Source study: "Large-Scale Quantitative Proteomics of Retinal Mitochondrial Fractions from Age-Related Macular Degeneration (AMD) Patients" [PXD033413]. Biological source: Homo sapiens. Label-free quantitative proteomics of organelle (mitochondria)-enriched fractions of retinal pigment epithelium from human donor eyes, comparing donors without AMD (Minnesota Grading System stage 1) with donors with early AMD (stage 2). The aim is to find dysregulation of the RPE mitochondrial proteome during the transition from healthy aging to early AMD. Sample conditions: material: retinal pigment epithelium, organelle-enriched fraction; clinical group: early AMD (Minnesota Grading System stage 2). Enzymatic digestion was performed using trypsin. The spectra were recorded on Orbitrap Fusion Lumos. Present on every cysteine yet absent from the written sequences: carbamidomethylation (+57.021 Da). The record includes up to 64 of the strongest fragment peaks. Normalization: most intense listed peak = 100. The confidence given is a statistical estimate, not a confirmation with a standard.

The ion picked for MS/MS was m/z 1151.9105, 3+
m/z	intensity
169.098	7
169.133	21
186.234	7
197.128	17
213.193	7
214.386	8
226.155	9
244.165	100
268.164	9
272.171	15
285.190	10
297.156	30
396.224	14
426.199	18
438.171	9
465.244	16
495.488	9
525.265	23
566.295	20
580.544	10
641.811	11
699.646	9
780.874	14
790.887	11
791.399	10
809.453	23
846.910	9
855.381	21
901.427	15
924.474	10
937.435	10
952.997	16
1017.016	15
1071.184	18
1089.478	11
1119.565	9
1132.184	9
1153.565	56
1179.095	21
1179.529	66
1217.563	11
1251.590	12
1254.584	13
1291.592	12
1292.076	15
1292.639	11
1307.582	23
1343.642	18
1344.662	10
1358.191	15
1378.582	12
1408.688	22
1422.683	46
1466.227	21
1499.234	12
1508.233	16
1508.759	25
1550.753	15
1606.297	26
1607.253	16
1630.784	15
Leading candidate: VPAQESQDVSGSRPAAPLIGAPANSEDTHLVDPK (probable, 90%)
Modified residues: none | Formula: C147H237N43O53 | Mass error: -2.2 ppm | Backbone bonds with an ion: 12 of 33 | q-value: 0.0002 | Protein match: Cyclin-dependent kinase inhibitor 1B (CDKN1B, P46527) | Position in protein: 101-134 | Neutral mass: 3452.710 Da | Residues whose order the peaks leave open: V1-P2, S6-D8, V9-A16, P17-I19, G20-A21, P22-A23, N24-E26, T28-D32, P33-K34
Fragment ions:
169.133  a2
197.128  b2
226.155  y2-H2O
244.165  y2
268.164  b3
297.156  int(PAQ)
396.224  b4
426.199  int(PAQE)
465.244  int(HLVD)
525.265  b5
790.887  b16²⁺
809.453  y7
855.381  b8
924.474  y8
937.435  b9-NH3
1254.584  y11
1422.683  y13
1550.753  y15